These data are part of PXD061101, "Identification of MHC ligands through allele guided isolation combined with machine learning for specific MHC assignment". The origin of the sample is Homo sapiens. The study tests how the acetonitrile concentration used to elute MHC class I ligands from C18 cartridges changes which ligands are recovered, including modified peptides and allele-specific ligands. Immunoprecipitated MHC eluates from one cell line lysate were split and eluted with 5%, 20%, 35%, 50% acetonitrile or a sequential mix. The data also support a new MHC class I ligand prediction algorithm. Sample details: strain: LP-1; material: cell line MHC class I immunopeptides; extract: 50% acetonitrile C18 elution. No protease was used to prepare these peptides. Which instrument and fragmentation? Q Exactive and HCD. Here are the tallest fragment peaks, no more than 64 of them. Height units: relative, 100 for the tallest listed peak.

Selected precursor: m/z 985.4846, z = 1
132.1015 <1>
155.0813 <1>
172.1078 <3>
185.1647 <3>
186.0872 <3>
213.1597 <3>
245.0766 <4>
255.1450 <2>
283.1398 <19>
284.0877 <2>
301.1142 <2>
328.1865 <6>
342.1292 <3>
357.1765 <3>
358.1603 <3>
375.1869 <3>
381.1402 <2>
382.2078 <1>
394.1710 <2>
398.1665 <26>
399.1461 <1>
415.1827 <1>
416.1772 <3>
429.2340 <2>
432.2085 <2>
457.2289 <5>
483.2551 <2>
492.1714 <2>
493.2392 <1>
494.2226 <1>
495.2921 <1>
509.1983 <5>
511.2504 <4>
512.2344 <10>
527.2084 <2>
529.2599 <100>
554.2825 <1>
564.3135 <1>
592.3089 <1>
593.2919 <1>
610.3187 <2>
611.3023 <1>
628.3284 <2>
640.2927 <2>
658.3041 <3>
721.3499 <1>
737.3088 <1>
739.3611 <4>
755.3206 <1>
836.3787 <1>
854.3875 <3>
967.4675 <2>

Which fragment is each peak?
{"132.10": "y1 +L", "375.19": "y3 +QD", "432.21": "y4 +G", "529.26": "y5 +P", "658.30": "y6 +E", "213.16": "b2 +VL", "328.19": "b3 +D", "457.23": "b4 +E", "554.28": "b5 +P", "611.30": "b6 +G", "739.36": "b7 +Q", "854.39": "b8 +D", "357.18": "y3-H2O", "415.18": "y4-NH3", "511.25": "y5-H2O", "512.23": "y5-NH3", "640.29": "y6-H2O", "755.32": "y7-H2O", "593.29": "b6-H2O", "721.35": "b7-H2O", "836.38": "b8-H2O", "185.16": "a2", "429.23": "a4", "967.47": "precursor-H2O", "155.08": "PG internal", "186.09": "GQ internal", "245.08": "DE internal", "283.14": "PGQ internal", "301.11": "GQD internal", "342.13": "DEP internal", "358.16": "LDE internal", "398.17": "PGQD internal"}

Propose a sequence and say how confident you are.
VLDEPGQDL
Match probability: 99%

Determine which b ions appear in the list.
b2, b3, b4, b5, b6, b7 and b8.